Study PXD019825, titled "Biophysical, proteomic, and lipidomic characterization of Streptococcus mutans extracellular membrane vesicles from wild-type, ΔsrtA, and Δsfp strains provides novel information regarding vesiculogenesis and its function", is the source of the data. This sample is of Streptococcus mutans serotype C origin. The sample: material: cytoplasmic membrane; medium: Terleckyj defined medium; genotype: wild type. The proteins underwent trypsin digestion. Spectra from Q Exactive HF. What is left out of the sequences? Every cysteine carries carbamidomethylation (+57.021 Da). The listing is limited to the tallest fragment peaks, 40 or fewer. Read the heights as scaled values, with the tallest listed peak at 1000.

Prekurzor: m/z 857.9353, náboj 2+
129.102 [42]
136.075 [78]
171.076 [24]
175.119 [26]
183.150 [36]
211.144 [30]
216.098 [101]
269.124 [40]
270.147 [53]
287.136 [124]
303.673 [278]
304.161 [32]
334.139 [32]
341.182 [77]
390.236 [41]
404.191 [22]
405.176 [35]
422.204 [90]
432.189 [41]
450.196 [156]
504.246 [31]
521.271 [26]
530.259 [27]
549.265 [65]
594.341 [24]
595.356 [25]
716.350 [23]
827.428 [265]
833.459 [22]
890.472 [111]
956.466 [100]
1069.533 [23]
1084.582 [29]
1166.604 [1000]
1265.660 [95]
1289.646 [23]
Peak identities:
175.119: y1 +R
304.161: y2 +E
530.259: y4 +PE
827.428: y7 +PSL
956.466: y8 +E
1069.533: y9 +I
1166.604: y10 +P
1265.660: y11 +V
216.098: b3 +SGA
287.136: b4 +A
450.196: b5 +Y
549.265: b6 +V
269.124: b4-H2O
432.189: b5-H2O
422.204: a5
521.271: a6
183.150: int PI-CO
211.144: int PI
136.075: immonium Y
Candidate sequences: {"SGAAYVPIEPSLPEER": "near certain"}
PTMs: none; Explained intensity: 73%; Backbone bonds with an ion: 10 of 15; Source protein: Bacitracin synthetase 1 BacA (bacA1, Q8DTJ5); Location: 1297-1312; Organism: Streptococcus mutans; Precursor neutral mass: 1713.856 Da; Order not shown by the fragments: S1-A3, P10-L12, P13-E14